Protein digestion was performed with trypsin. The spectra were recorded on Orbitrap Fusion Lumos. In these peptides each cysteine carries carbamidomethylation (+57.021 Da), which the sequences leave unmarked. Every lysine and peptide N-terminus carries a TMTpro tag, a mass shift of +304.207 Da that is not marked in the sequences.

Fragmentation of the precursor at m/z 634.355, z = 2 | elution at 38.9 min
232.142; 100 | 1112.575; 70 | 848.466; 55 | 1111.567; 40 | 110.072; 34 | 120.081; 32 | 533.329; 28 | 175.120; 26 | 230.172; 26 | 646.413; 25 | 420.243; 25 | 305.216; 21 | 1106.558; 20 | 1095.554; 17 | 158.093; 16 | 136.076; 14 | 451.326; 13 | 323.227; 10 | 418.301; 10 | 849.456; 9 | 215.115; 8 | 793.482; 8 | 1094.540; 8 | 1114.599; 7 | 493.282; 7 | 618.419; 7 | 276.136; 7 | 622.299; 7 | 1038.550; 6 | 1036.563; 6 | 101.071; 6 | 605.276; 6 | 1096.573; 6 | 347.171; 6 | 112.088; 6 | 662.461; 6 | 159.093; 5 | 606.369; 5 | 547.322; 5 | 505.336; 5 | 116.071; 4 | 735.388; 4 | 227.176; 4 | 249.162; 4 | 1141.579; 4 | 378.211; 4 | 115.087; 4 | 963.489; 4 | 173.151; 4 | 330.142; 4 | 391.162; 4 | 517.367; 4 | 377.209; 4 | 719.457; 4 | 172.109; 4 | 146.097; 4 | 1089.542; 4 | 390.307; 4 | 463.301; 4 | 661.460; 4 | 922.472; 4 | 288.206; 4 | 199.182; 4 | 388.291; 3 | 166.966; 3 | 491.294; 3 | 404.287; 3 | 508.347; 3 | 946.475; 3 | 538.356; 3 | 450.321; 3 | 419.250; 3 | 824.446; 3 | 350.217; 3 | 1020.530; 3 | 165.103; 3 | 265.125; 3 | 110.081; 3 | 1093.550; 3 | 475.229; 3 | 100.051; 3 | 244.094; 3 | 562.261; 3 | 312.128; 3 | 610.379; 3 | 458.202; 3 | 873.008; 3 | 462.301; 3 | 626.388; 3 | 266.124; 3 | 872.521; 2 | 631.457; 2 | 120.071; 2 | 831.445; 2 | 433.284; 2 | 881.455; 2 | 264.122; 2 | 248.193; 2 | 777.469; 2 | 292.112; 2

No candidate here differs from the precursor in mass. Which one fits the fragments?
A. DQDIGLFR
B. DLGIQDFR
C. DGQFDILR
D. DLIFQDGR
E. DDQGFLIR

D, which is DLIFQDGR. Looking at matched b and y ions, we get 3 for A, 5 for B, 4 for C, 12 for D and 4 for E.

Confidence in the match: firm, 99%
Ions assigned:
mz,ion
232.142,y_2
848.466,y_7
120.081,imm. F
533.329,b_2
175.120,y_1
646.413,b_3
420.243,b_1
305.216,intact tag
158.093,y_1-NH3
215.115,y_2-NH3
793.482,b_4
618.419,a_3
276.136,internal FQ
622.299,y_5
1036.563,b_6
101.071,imm. Q
605.276,y_5-NH3
347.171,y_3
112.088,imm. R-NH3
505.336,a_2
735.388,y_6
227.176,internal LI
330.142,y_3-NH3
391.162,internal FQD
199.182,internal LI-CO
475.229,y_4
244.094,internal QD
458.202,y_4-NH3
831.445,y_7-NH3